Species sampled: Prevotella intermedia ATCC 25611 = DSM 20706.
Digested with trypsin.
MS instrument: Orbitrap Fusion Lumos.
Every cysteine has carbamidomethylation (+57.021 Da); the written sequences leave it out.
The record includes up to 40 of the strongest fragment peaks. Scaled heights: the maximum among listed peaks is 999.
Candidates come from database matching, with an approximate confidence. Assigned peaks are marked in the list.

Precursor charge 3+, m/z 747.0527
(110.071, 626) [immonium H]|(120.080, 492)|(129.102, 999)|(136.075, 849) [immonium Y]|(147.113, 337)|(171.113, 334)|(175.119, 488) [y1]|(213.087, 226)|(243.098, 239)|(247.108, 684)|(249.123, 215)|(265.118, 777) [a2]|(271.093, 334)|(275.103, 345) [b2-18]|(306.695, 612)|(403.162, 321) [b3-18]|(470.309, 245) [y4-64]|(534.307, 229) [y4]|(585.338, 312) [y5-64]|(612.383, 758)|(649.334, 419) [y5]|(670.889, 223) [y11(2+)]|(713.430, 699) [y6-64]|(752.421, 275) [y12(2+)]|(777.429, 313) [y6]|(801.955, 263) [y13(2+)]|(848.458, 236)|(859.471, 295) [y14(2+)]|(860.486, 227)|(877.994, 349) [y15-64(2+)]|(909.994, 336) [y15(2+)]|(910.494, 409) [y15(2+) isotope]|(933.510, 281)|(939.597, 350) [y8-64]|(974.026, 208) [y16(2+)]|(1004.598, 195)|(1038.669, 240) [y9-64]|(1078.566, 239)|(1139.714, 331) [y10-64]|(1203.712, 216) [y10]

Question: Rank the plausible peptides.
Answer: {"EYQTDVYHTVLLKDVIM[Oxidation]R": "confident"}

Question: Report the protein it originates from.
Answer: ATP-binding protein (D2S45_02880, A0A3R8CIB0), residues 185 to 202; it is shared, with other genes numbering 2.

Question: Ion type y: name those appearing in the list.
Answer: y1, y4, y5, y6, y10, y11, y12, y13, y14, y15 and y16.